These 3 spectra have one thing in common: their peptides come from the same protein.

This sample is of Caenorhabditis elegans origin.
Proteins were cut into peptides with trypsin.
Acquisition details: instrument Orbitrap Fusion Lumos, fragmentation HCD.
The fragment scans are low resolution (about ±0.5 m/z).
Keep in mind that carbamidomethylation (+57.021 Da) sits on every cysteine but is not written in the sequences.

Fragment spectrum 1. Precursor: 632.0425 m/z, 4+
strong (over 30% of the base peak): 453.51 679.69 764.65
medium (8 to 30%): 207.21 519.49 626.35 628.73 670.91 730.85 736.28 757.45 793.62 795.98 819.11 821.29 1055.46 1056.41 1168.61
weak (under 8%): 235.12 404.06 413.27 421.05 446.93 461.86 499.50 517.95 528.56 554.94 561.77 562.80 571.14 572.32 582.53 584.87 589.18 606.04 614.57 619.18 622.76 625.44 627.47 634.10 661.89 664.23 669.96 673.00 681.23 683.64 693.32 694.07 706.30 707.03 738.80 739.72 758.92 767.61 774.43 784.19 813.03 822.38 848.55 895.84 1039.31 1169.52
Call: AYTGREFDDLPPEQQSEACRR (prob. 99%)
Ion assignments:
- a2, 207.21
- b2, 235.12
- y11+++, 453.51
- b10++, 584.87
- y11++, 679.69
- y18+++, 730.85
- y12++, 736.28
- y19+++, 764.65
- y13++, 793.62
- y20+++, 819.11
- b9, 1055.46
- b9 13C, 1056.41
- b10, 1168.61
- b10 13C, 1169.52

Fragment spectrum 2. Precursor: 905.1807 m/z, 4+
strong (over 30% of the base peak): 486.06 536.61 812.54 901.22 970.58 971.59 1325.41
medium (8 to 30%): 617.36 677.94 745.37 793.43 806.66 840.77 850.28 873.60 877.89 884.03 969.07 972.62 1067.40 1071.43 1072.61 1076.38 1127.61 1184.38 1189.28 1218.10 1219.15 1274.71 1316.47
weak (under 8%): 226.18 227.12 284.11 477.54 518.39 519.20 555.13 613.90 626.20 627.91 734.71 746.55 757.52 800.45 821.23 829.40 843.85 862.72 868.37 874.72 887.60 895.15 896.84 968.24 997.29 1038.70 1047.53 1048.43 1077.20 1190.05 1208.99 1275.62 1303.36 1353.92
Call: [Acetyl]-MEDAHAKDANEVCKFFGTGPEGLTPQQVETLR (prob. 98%)
Ion assignments:
- y8++, 486.06
- y4, 518.39
- y9++, 536.61
- y5, 617.36
- b5, 626.20
- b11++, 627.91
- y6, 745.37
- y6 13C, 746.55
- b13++, 757.52
- b21+++, 793.43
- y7, 873.60
- y7 13C, 874.72
- b15++, 895.15
- y8, 970.58
- y8 13C, 971.59
- b18++, 1047.53
- y9, 1071.43
- y9 13C, 1072.61
- b19++, 1076.38
- y10, 1184.38
- b21++, 1189.28

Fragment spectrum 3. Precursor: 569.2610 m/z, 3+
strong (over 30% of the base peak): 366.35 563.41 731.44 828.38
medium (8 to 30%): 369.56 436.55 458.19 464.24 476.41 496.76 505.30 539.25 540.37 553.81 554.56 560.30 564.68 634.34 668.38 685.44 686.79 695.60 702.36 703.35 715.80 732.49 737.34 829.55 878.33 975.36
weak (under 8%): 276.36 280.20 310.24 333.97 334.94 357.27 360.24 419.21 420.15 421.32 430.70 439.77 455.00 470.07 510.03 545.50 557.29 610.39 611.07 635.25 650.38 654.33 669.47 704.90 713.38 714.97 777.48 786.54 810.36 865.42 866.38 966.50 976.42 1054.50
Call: KSMSAYCFPASGGSGAK (prob. 99%)
Ion assignments:
- y9++, 366.35
- y5, 419.21
- y10++, 439.77
- y6, 476.41
- b5, 505.30
- y8, 634.34
- y8 13C, 635.25
- b6-H2O, 650.38
- b6, 668.38
- b6 13C, 669.47
- y9-H2O, 713.38
- y9, 731.44
- y9 13C, 732.49
- b7-H2O, 810.36
- b7, 828.38
- b7 13C, 829.55
- b8, 975.36
- b8 13C, 976.42
- b9-H2O, 1054.50

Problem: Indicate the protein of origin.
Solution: Calcium-transporting ATPase (sca-1, G5EEK8).

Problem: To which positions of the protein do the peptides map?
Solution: MEDAHAKDANEVCKFFGTGPEGLTPQQVETLR (1-32), KSMSAYCFPASGGSGAK (496-512), AYTGREFDDLPPEQQSEACRR (653-673).

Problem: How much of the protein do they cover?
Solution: They cover 70 of 1059 residues (7%).